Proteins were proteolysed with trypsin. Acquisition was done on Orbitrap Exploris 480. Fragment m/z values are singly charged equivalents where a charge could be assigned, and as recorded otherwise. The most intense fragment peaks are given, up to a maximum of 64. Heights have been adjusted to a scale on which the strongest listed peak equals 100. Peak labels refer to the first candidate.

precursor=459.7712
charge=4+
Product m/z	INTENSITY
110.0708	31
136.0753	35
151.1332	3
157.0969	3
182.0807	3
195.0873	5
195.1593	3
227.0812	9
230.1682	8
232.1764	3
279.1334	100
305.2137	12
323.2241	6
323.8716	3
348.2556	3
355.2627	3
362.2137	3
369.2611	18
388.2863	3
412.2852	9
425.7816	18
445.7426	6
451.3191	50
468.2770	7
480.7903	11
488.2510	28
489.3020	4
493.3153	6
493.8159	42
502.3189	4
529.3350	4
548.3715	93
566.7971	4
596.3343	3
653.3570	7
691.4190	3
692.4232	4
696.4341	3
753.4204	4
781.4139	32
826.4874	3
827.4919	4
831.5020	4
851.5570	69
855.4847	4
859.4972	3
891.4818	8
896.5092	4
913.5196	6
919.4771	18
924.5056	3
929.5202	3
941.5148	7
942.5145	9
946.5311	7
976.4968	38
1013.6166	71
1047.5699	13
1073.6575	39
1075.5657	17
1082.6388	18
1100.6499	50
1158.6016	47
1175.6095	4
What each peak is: 451.32 y1 +K[TMTpro], 548.37 y2 +P, 468.28 b1 +[TMTpro]-Y, 596.33 b2 +Q, 653.36 b3 +G, 781.41 b4 +Q, 488.25 b6++ +HG, 1175.61 b8 +VT, 753.42 a4, 110.07 H immonium, 136.08 Y immonium, 305.21 intact tag
ID: [TMTpro]-YQGQHGVTLPK[TMTpro]
Assignment confidence: 0.99
Other candidates: nothing close
PTMs: a TMTpro tag on the N-terminus and a TMTpro tag on K11
Formula: C71[13C]14H136N18[15N]4O22
Error: +0.3 ppm
Matched intensity: 29%
Precursor neutral mass: 1835.056 Da
Order not fixed by the main ion series: H5-G6, V7-T8